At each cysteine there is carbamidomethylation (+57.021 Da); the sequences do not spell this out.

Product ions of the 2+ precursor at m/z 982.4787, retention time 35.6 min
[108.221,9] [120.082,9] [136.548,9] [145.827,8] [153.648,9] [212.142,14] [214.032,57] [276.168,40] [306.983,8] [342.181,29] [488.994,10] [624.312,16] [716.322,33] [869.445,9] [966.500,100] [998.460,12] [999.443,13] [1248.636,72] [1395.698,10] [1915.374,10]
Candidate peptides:
1. TTGDPPFPGQPPPVANDTR (prob. 90%)
Modifications: none
Molecular formula: C86H130N24O29
Monoisotopic mass: 1962.9436 Da
Error: -0.4 ppm
Intensity explained: 69%
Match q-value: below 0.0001
Protein: Alanine and proline-rich secreted protein Apa (apa, P9WIR7)
Protein positions: 146-164
Organism: Mycobacterium tuberculosis
Order not shown by the fragments: T1-P6, P8-Q10, P12-D17, T18-R19
Assigned peaks: y9 = 966.500 | y12 = 1248.636 | y2 = 276.168 | b7 = 716.322 | int PPF = 342.181 | int PPFPGQ = 624.312 | b10 = 998.460 | y13 = 1395.698 | immonium F = 120.082 | y8 = 869.445

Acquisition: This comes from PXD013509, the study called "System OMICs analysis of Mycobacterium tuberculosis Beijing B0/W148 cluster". Sample species: Mycobacterium tuberculosis. Conditions of this sample: material: cells; medium: Middlebrook 7H9 with OADC; extract: whole-cell lysate, in-gel trypsin digest. The sample was digested using trypsin. MS used: Q Exactive.